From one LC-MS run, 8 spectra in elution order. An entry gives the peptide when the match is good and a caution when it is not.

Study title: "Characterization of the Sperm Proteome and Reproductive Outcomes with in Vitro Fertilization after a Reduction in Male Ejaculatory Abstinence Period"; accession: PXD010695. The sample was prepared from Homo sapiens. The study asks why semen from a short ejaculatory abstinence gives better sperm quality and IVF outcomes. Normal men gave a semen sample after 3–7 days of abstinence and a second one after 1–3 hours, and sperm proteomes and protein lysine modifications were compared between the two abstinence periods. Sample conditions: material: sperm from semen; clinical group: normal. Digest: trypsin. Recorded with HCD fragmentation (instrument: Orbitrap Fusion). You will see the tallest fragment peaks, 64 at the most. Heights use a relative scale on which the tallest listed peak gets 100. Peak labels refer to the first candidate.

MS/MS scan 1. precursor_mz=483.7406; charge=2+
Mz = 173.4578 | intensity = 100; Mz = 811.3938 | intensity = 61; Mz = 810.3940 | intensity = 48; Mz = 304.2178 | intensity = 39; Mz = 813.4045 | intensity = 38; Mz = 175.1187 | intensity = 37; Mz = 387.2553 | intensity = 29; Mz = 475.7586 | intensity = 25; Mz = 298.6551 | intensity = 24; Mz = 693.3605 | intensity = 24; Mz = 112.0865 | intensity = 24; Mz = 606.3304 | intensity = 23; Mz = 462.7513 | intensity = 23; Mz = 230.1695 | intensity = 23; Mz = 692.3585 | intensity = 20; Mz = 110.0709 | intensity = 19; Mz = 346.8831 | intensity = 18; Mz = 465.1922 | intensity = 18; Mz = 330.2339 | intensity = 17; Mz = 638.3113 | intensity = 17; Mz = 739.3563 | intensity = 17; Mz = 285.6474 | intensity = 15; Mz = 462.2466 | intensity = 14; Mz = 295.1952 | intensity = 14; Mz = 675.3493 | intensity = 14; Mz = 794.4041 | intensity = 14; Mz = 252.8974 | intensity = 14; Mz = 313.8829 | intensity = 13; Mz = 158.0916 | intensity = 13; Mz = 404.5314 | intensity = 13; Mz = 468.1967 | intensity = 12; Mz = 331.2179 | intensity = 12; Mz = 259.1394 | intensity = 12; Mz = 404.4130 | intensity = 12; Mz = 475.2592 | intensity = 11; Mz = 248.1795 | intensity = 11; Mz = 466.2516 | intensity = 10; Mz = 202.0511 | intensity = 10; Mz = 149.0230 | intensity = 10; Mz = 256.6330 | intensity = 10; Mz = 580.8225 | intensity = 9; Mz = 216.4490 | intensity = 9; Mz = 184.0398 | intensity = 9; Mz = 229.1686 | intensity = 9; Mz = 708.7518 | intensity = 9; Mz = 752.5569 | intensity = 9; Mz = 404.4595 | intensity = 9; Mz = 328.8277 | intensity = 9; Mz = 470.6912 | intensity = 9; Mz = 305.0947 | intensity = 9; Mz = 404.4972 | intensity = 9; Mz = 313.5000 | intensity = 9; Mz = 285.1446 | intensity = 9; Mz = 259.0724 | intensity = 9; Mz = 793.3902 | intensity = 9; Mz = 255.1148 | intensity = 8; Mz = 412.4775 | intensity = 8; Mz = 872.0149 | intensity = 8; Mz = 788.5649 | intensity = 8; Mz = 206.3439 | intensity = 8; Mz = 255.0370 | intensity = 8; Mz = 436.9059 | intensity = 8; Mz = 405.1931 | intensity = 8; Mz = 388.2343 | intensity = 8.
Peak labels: none made
Proposed sequence: none found

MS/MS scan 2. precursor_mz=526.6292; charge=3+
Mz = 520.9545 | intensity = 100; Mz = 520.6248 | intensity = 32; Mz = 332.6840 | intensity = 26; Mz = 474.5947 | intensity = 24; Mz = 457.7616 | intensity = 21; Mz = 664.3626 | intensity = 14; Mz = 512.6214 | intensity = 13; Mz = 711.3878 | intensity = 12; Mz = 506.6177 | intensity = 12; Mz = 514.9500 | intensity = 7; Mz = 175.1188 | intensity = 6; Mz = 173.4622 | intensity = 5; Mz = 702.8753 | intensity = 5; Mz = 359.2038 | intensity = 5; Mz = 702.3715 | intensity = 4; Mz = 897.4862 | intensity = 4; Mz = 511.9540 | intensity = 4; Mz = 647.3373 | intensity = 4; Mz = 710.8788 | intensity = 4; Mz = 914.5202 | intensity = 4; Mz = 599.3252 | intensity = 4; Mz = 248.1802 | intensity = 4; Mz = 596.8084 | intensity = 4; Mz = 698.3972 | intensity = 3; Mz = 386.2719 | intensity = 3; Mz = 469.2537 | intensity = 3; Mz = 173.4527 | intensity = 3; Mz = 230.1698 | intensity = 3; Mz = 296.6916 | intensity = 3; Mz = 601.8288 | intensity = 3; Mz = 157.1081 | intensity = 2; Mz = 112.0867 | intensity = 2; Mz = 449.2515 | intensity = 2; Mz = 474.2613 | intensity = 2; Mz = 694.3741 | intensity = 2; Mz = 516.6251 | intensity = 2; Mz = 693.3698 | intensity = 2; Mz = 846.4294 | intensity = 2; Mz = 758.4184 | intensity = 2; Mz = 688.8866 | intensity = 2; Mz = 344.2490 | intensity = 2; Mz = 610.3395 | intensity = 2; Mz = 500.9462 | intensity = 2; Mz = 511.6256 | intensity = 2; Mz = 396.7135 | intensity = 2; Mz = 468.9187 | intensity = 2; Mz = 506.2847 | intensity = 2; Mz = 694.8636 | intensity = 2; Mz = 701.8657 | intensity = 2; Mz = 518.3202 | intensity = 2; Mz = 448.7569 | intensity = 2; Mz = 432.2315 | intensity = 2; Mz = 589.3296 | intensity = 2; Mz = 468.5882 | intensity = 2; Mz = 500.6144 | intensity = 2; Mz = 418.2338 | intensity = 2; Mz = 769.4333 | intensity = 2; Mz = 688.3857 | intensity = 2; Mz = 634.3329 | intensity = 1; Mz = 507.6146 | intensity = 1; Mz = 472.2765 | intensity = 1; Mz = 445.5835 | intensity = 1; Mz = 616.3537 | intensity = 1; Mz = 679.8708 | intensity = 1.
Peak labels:
mz,ion
175.1188,y1
359.2038,y3
616.3537,y5
914.5202,y8
457.7616,y8^2+
596.8084,y10^2+
386.2719,b1
664.3626,b3
332.6840,b3^2+
396.7135,b4^2+
432.2315,b5^2+
610.3395,b8^2+
157.1081,y1-18
599.3252,y5-17
698.3972,y6-17
769.4333,y7-17
897.4862,y8-17
448.7569,y8-18^2+
449.2515,y8-17^2+
647.3373,b3-17
846.4294,b5-17
601.8288,b8-17^2+
693.3698,b10-18^2+
520.6248,p-18^3+
520.9545,p-17^3+
112.0867,Imm-R-17
230.1698,cleaved tag
Proposed sequence: [TMT6plex]-RYDQAVTRPSR
Conf.: 0.99
Monoisotopic mass: 1576.8637 Da
Precursor error: +1.3 ppm
Share of listed intensity explained: 64%
Bond coverage: 7 of 10
Organism: Homo sapiens

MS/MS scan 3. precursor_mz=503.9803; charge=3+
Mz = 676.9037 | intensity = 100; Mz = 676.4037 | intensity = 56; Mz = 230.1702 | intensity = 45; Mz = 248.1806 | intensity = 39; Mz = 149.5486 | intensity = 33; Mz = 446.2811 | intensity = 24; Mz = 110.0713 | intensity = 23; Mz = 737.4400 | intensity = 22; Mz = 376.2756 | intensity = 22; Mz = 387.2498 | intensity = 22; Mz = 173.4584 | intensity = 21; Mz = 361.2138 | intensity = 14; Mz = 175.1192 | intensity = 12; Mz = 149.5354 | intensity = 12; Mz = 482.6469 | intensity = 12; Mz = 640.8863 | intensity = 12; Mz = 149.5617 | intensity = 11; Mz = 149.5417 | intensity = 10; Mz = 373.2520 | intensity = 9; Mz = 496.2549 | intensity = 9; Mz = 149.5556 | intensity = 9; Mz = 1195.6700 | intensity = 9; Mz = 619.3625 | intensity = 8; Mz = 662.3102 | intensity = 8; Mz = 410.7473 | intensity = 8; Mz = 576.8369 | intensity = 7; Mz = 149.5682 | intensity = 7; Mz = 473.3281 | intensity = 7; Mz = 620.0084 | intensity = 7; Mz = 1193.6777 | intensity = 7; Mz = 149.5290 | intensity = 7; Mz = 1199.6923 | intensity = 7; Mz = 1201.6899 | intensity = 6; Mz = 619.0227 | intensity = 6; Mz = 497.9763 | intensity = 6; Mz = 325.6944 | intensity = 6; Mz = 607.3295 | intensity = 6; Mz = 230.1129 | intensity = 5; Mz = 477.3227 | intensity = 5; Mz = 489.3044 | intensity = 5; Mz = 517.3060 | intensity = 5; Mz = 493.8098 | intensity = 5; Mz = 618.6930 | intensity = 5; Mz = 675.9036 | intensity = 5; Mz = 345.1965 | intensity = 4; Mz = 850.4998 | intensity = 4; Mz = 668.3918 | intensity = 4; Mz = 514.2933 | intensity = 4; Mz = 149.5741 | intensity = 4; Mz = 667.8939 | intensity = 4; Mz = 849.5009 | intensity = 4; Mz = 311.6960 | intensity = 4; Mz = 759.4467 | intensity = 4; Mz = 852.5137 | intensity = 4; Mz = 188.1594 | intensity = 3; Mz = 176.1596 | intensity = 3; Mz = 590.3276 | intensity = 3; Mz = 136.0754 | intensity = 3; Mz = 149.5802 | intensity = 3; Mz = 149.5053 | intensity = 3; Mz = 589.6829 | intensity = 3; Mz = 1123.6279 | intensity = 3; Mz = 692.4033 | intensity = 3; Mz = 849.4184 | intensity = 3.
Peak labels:
mz,ion
376.2756,y1
477.3227,y2
737.4400,y4
387.2498,b3^2+
517.3060,b5^2+
497.9763,p-18^3+
136.0754,Imm-Y
230.1702,cleaved tag
Proposed sequence: [TMT6plex]-GK[TMT6plex]EPYTK[TMT6plex]
Conf.: 0.80

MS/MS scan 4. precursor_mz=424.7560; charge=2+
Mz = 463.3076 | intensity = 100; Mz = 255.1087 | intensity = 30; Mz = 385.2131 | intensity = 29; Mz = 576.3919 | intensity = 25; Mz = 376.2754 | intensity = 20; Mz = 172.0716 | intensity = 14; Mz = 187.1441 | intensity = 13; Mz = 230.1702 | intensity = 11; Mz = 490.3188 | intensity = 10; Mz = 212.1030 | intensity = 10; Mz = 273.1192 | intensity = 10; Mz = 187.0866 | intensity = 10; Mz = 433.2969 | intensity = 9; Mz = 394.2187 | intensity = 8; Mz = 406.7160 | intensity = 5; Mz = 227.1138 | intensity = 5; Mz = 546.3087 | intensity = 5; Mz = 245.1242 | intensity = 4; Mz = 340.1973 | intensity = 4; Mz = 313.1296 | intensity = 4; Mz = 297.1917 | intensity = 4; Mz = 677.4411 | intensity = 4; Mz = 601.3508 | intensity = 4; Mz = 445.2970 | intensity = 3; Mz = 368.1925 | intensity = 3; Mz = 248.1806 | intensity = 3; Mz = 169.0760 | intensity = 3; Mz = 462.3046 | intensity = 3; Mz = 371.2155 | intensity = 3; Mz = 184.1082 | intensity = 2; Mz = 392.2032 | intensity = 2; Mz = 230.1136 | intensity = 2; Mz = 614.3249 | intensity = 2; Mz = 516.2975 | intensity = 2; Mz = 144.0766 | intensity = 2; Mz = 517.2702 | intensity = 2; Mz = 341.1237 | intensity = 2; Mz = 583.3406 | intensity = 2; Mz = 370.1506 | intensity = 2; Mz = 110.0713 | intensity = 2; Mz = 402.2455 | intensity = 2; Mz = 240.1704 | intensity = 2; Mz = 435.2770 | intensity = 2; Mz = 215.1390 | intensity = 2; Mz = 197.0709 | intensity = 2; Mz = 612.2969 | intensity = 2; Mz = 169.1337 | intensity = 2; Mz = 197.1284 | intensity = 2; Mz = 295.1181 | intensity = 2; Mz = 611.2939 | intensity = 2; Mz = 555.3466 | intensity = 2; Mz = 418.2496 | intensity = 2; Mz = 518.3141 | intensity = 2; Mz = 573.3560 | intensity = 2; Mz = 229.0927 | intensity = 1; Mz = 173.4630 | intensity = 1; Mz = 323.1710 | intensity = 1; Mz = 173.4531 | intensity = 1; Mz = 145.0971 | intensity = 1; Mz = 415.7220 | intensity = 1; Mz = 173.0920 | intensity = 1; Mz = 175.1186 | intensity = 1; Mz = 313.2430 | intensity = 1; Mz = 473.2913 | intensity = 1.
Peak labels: none made
Proposed sequence: no reliable match

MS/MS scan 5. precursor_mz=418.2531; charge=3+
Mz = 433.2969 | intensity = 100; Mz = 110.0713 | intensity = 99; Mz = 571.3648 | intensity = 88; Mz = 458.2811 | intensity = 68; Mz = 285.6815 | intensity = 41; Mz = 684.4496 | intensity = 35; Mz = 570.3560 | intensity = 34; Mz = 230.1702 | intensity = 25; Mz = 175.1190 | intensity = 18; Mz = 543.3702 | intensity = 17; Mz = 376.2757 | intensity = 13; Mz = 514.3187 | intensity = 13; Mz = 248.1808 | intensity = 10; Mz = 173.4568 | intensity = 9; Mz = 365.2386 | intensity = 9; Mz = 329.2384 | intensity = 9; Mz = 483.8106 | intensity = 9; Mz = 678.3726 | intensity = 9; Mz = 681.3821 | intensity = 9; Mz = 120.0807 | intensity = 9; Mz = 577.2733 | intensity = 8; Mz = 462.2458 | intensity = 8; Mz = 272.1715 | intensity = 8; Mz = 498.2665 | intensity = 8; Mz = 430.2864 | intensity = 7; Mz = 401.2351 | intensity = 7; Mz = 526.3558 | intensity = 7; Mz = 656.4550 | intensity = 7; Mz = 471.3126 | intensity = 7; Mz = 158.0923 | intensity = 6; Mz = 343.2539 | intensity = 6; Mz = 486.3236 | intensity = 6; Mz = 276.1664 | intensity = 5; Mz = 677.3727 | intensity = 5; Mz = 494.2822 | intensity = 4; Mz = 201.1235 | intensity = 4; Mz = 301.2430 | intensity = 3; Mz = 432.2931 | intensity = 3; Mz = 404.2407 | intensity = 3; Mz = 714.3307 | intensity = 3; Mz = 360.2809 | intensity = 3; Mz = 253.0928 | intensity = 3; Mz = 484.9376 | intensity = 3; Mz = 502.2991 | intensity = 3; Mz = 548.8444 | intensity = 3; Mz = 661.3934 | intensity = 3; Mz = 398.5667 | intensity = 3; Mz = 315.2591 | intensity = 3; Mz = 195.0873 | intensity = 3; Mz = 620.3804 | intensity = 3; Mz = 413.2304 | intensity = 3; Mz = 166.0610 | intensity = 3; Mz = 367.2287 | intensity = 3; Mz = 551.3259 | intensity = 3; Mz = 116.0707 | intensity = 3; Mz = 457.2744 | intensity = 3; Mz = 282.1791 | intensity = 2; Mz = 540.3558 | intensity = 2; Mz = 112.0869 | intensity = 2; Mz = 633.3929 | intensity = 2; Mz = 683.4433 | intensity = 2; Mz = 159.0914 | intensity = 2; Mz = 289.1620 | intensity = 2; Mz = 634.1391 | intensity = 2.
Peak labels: none made
Proposed sequence: no reliable match

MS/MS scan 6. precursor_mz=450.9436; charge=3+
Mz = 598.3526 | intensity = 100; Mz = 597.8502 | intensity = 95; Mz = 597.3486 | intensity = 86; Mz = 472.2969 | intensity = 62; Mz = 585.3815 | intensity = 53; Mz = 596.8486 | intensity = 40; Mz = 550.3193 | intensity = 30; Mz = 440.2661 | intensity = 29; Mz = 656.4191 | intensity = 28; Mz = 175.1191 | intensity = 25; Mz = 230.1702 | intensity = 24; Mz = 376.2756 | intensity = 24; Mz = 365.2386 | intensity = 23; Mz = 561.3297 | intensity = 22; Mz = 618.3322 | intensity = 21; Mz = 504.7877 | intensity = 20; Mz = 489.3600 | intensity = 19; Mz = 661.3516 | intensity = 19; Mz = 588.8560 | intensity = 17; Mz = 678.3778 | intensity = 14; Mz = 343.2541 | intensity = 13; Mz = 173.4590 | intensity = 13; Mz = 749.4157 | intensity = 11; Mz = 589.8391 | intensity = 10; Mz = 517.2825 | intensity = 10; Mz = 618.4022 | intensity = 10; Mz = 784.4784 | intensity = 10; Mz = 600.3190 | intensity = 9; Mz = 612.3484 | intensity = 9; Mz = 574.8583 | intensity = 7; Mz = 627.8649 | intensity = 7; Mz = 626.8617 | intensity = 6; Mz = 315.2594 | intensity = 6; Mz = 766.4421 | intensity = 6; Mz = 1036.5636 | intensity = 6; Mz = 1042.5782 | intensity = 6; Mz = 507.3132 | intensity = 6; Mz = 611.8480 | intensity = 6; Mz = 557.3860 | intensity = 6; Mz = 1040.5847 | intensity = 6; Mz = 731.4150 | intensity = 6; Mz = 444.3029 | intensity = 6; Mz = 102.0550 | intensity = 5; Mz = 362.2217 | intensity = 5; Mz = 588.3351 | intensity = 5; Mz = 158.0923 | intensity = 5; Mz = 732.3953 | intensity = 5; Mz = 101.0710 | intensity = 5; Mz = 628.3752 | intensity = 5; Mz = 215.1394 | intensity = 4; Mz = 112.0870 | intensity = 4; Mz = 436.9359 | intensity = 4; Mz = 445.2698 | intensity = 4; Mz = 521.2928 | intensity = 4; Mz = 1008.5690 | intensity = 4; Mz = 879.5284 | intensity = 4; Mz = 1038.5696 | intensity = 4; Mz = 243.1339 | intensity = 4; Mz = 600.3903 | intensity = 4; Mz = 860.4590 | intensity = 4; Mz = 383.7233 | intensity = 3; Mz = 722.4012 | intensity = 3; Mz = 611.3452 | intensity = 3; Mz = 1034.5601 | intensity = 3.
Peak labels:
mz,ion
376.2756,y1
879.5284,y5
440.2661,y5^2+
1008.5690,y6
504.7877,y6^2+
343.2541,b1
472.2969,b2
315.2594,a1
444.3029,a2
445.2698,p-17^3+
102.0550,Imm-E
112.0870,Imm-R-17
230.1702,cleaved tag
Proposed sequence: [TMT6plex]-LEEFRAK[TMT6plex]
Conf.: 0.25

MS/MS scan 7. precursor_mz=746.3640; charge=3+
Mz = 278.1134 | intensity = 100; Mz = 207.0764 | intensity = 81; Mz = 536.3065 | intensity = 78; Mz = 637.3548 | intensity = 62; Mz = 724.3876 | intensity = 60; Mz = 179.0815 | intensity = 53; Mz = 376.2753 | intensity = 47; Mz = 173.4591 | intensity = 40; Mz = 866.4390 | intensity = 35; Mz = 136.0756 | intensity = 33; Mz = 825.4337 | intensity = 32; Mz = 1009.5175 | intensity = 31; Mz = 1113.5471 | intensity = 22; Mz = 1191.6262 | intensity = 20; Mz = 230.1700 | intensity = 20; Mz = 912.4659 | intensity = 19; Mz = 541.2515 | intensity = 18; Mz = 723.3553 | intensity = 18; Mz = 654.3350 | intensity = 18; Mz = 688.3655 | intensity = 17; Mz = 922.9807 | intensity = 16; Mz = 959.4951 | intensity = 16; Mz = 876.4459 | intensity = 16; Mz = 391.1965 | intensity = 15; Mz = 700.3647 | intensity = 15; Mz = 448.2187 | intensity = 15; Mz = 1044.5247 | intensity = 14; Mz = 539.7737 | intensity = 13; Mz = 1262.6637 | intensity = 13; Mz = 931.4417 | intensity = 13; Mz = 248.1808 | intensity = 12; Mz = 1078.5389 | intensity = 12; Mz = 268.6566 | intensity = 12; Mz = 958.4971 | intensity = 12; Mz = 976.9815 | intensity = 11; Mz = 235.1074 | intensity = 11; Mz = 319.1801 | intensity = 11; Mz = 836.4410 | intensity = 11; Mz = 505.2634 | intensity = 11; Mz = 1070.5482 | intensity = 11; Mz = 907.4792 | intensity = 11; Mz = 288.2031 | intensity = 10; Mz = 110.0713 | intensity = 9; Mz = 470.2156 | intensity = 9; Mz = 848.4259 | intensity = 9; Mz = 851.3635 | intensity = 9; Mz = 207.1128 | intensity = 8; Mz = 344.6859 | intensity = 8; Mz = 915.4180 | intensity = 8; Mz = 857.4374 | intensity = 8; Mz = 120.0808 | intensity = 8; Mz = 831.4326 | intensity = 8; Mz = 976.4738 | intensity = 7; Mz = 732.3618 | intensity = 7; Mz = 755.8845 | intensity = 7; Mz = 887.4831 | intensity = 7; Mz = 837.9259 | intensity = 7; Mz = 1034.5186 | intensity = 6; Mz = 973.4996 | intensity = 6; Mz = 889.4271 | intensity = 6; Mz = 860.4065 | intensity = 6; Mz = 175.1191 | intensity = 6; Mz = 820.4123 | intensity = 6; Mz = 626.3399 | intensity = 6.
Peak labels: none made
Proposed sequence: unassigned

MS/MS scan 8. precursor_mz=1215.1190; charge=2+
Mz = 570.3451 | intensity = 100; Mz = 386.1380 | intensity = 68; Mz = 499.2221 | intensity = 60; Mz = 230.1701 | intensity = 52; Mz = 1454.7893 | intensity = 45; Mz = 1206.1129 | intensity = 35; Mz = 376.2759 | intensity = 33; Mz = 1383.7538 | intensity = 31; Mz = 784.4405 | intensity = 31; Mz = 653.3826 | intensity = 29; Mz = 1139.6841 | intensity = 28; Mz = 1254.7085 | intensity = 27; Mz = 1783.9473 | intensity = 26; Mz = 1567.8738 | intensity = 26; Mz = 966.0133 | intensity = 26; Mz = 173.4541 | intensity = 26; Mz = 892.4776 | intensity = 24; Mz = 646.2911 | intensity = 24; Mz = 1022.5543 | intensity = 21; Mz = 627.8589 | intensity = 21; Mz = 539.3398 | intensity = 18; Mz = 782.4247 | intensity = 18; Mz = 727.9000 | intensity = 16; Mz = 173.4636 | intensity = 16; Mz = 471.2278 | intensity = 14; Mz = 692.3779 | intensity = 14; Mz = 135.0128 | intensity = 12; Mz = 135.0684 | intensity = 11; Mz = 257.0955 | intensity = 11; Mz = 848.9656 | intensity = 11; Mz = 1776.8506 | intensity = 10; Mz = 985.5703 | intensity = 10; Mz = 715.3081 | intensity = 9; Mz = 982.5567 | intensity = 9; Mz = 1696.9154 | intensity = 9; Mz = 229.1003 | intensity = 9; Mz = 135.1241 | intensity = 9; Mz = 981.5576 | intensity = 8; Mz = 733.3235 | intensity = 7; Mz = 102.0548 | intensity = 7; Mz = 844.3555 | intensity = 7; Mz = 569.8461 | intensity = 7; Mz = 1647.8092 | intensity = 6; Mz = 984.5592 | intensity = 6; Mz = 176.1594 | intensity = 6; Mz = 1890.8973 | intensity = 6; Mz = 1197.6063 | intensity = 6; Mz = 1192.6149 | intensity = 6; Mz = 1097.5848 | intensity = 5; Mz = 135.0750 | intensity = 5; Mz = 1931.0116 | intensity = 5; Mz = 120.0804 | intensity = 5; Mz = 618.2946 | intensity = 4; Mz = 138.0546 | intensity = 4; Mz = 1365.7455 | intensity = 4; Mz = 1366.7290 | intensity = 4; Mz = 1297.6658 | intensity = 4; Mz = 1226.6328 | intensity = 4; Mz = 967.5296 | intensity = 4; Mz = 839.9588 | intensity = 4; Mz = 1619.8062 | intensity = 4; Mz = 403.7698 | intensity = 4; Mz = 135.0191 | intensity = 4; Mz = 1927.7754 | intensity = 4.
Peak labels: none made
Proposed sequence: no confident match